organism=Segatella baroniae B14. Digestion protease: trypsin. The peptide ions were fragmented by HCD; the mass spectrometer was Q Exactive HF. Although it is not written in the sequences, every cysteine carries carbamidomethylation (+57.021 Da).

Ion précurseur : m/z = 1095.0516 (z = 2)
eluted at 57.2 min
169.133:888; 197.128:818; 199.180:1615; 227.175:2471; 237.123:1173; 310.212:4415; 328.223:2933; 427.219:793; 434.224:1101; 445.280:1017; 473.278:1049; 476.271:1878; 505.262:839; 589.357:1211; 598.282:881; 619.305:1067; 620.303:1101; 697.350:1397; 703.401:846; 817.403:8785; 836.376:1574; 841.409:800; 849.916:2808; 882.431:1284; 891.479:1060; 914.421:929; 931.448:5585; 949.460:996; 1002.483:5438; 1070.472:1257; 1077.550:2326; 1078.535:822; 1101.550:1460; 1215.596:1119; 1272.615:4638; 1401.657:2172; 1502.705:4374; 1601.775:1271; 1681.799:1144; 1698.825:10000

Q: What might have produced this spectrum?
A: ILTYPVTEGNVANPTNASEAK (very strong)

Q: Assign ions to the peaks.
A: 434.224 = y4, 505.262 = y5, 619.305 = y6, 817.403 = y8, 931.448 = y9, 1002.483 = y10, 1101.550 = y11, 1215.596 = y12, 1272.615 = y13, 1401.657 = y14, 1502.705 = y15, 1601.775 = y16, 1698.825 = y17, 849.916 = y17^2, 227.175 = b2, 328.223 = b3, 914.421 = y9-NH3, 1681.799 = y17-NH3, 841.409 = y17-NH3^2, 310.212 = b3-H2O, 473.278 = b4-H2O, 199.180 = a2, 169.133 = int. PV-CO, 197.128 = int. PV, 427.219 = int. PVTE, 598.282 = int. PVTEGN

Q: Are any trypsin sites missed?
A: Missed sites: 0.

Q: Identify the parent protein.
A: TonB-dependent outer membrane receptor (PBR_2400, D8DUK7), residues 468 to 488.

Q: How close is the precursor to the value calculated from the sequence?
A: Since the calculated m/z is 1095.0579, the error works out to -5.7 ppm.